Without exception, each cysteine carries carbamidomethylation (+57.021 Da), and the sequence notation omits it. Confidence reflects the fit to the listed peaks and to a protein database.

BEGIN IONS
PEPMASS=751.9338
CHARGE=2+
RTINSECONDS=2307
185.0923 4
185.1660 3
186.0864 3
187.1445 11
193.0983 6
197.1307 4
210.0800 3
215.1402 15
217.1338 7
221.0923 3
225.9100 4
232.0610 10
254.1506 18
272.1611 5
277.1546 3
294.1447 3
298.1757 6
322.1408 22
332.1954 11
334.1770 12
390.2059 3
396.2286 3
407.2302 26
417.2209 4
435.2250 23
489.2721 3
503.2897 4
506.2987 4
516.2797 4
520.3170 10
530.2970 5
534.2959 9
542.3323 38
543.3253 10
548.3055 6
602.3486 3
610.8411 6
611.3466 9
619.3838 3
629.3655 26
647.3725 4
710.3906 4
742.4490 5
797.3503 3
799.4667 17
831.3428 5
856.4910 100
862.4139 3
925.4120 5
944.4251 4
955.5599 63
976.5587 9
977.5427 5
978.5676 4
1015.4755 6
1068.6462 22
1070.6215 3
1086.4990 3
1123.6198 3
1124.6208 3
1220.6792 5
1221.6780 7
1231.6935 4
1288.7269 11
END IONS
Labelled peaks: y(3) +GQK 332.1954, y(5) +PL 542.3323, y(6) +S 629.3655, y(7) +I 742.4490, y(8) +G 799.4667, y(9) +G 856.4910, y(10) +V 955.5599, y(11) +L 1068.6462, y(12) +Y 1231.6935, y(13) +G 1288.7269, b(2) +LT 215.1402, b(3) +G 272.1611, b(4) +Y 435.2250, b(5) +L 548.3055, b(6) +V 647.3725, y(6)-H2O 611.3466, b(2)-H2O 197.1307, b(3)-H2O 254.1506, b(4)-H2O 417.2209, b(5)-H2O 530.2970, a(2) 187.1445, a(4) 407.2302, a(5) 520.3170, a(6) 619.3838, internal SP 185.0923, internal GQ 186.0864, internal GY-CO 193.0983, internal GY 221.0923, internal YL 277.1546, internal ISP 298.1757, internal TGY 322.1408, internal GYL 334.1770
Possible identities:
1) LTGYLVGGISPLGQK | confident
PTMs: none
Formula: C69H115N17O20
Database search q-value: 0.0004
Observed mass: 1501.853 Da

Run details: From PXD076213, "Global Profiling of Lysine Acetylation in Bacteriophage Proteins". The digestion used trypsin. Instrument: Q Exactive HF; fragmentation: HCD.